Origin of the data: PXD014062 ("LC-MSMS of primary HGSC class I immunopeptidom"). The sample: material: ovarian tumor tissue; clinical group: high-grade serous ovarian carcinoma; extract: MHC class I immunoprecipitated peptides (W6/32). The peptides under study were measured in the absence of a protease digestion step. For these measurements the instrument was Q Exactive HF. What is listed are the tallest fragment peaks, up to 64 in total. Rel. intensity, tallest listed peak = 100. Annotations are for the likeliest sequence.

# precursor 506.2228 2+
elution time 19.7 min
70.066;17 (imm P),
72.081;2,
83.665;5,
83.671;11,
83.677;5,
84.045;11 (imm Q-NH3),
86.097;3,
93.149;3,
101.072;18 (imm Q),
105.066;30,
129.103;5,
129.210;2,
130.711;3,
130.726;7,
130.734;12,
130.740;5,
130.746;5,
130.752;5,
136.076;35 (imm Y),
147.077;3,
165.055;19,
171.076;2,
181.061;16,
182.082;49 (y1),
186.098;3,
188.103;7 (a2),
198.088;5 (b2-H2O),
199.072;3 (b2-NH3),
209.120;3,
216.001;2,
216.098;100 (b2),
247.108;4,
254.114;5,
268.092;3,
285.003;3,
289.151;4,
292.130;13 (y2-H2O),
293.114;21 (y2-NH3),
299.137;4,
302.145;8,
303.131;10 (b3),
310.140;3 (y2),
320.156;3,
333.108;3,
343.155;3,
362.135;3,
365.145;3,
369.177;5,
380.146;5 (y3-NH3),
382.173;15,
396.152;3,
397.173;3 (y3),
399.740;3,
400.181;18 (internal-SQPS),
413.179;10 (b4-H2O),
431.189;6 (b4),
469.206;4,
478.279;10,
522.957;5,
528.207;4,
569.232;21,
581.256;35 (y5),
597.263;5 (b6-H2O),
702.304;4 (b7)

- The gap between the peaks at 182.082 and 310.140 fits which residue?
  That is a gap of 128.058, so it matches glutamine (Q) (residue mass 128.059).

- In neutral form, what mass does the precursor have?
  Computed: 1010.431 Da. Method: (m/z − 1.00728) × 2.

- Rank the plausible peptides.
  SQSQPSSQY
Posterior probability: 99%

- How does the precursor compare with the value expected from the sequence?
  The theoretical value, m/z 506.2225, yields a relative error of +0.5 ppm.

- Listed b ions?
  b2, b3, b4 and b7.

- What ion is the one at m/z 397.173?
  The signal at m/z 397.173 is annotated y3: the last 3 residues (SQY), charge 1+.

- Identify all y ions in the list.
  y1, y2, y3 and y5.